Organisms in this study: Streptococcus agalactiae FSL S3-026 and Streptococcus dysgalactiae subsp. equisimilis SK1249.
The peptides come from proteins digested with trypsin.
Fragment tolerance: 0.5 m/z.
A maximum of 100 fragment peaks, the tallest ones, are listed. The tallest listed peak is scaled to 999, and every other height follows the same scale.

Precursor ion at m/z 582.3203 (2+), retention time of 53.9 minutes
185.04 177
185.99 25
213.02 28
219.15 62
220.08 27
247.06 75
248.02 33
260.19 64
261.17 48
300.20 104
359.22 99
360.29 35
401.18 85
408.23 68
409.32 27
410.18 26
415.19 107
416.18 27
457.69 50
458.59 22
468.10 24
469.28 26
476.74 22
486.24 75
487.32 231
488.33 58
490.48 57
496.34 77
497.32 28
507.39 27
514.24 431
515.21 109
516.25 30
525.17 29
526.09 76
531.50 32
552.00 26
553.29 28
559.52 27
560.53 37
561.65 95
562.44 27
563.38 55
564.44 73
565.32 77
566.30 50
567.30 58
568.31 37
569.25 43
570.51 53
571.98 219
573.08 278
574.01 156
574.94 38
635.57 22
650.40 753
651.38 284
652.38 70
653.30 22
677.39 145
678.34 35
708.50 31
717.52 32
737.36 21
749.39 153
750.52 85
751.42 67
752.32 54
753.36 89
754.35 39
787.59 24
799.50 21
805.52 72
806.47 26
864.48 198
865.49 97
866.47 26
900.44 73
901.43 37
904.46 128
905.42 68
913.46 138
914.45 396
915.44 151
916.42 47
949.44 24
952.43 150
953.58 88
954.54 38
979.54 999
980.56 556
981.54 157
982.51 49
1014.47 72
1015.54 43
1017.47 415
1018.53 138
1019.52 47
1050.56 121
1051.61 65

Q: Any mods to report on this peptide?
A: No reportable modification.

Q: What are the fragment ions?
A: 260.19: y2 +LK | 359.22: y3 +V | 487.32: y4 +Q | 650.40: y5 +Y | 749.39: y6 +V | 864.48: y7 +D | 979.54: y8 +D | 1050.56: y9 +A | 185.04: b2 +IA | 300.20: b3 +D | 415.19: b4 +D | 514.24: b5 +V | 677.39: b6 +Y | 805.52: b7 +Q | 904.46: b8 +V | 1017.47: b9 +L | 469.28: y4-H2O | 496.34: b5-H2O | 360.29: y3 iso1 | 416.18: b4 iso1 | 488.33: y4 iso1 | 497.32: b5-H2O iso1 | 515.21: b5 iso1 | 651.38: y5 iso1 | 678.34: b6 iso1 | 750.52: y6 iso1 | 806.47: b7 iso1 | 865.49: y7 iso1 | 905.42: b8 iso1 | 980.56: y8 iso1 | 1018.53: b9 iso1 | 1051.61: y9 iso1

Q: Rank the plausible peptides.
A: IADDVYQVLK (confidence 99%)

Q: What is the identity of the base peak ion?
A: mz=979.54; ion=y8; description=the last 8 residues (DDVYQVLK), charge 1+

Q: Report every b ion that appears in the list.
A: b2, b3, b4, b5, b6, b7, b8 and b9.

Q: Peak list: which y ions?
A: y2, y3, y4, y5, y6, y7, y8 and y9.

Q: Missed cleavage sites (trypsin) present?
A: There are none.